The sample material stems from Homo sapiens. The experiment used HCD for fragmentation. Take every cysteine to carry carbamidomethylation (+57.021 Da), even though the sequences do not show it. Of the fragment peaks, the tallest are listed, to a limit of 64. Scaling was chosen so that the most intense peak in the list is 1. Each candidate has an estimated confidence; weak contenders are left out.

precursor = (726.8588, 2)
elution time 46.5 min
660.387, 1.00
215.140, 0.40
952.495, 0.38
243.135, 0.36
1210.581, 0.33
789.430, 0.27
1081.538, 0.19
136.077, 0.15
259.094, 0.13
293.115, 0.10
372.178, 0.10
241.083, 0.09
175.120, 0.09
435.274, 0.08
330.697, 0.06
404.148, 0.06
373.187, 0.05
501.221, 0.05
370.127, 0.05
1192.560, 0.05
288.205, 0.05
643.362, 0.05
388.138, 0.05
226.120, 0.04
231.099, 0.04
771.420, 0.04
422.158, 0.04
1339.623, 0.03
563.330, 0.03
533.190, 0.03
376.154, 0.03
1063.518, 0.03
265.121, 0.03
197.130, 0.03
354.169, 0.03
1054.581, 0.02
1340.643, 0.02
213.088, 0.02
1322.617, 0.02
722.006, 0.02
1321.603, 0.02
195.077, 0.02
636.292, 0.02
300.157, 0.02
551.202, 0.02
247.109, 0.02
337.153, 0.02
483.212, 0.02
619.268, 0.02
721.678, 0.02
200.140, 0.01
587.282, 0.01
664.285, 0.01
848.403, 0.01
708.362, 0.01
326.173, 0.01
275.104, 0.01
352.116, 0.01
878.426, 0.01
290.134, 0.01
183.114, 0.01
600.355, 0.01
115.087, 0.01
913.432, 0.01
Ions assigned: 175.120 [y1+ +R], 288.205 [y2+ +L], 435.274 [y3+ +F], 563.330 [y4+ +Q], 660.387 [y5+ +P], 330.697 [y5++], 789.430 [y6+ +E], 952.495 [y7+ +Y], 1081.538 [y8+ +E], 1210.581 [y9+ +E], 1339.623 [y10+ +E], 243.135 [b2+ +LE], 372.178 [b3+ +E], 501.221 [b4+ +E], 664.285 [b5+ +Y], 643.362 [y5-NH3+], 771.420 [y6-H2O+], 1063.518 [y8-H2O+], 1192.560 [y9-H2O+], 1321.603 [y10-H2O+], 354.169 [b3-H2O+], 483.212 [b4-H2O+], 215.140 [a2+], 636.292 [a5+], 226.120 [int(PQ)], 231.099 [int(EE-CO)], 241.083 [int(EE-H2O)], 259.094 [int(EE)], 265.121 [int(EY-CO)], 275.104 [int(EY-H2O)], 293.115 [int(EY)], 370.127 [int(EEE-H2O)], 373.187 [int(PQF)], 388.138 [int(EEE)], 404.148 [int(EEY-H2O)], 422.158 [int(EEY)], 551.202 [int(EEEY)], 136.077 [immonium Y], 1322.617 [y10-H2O+ isotope]
Proposed sequence: LEEEYEPQFLR, very high
Modified residues: none; Monoisotopic mass: 1451.6933 Da; Error: +6.7 ppm; Intensity explained: 91%; Precursor neutral mass: 1451.703 Da